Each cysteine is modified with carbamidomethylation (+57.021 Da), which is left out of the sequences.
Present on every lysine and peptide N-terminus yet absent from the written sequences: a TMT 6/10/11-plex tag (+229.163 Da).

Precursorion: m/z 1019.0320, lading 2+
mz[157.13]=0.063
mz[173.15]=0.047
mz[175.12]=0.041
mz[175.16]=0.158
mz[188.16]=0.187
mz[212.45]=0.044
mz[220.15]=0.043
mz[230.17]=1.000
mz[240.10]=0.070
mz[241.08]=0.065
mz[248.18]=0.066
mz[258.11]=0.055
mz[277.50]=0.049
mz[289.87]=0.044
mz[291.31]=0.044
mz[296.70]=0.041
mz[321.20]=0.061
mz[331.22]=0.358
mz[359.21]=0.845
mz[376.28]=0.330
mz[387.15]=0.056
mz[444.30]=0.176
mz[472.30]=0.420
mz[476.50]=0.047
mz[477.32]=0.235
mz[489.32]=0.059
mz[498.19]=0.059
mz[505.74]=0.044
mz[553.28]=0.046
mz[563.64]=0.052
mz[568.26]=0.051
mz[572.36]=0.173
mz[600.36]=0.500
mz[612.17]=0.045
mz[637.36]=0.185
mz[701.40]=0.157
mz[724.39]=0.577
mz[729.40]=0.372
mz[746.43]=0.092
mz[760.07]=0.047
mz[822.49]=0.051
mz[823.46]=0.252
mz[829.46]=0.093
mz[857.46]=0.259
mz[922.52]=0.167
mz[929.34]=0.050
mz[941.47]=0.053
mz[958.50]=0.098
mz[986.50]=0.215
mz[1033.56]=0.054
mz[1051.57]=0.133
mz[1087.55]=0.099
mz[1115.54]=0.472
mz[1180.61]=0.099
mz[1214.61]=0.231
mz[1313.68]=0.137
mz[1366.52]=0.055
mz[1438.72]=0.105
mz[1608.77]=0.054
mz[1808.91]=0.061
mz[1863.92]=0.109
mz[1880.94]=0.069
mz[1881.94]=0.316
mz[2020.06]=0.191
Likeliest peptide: ELQEQEEVVSCTK
Probability: 99%
Precursor error: -0.4 ppm
Share of listed intensity explained: 75%
Source protein: Early endosome antigen 1 (Eea1, Q8BL66)
Taxon: Mus musculus
Order not fixed by the main ion series: none
Peak assignments:
230.17: intact tag
240.10: QE-H2O internal
258.11: QE internal
331.22: a1
359.21: b1
376.28: y1
387.15: EQE internal
444.30: a2
472.30: b2
477.32: y2
572.36: a3
600.36: b3
637.36: y3
701.40: a4
724.39: y4
729.40: b4
823.46: y5
829.46: a5
857.46: b5
922.52: y6
958.50: a6
986.50: b6
1033.56: y7-H2O
1051.57: y7
1087.55: a7
1115.54: b7
1180.61: y8
1214.61: b8
1313.68: b9

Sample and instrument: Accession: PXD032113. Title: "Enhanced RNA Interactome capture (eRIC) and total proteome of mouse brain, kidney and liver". Sample species: Mus musculus. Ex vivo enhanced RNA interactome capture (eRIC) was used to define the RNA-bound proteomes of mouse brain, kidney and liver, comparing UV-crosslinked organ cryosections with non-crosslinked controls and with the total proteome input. Recorded for this sample: strain: C57BL/6J; genotype: wild type. Digested with trypsin. Note that the instrument was Orbitrap Fusion Lumos.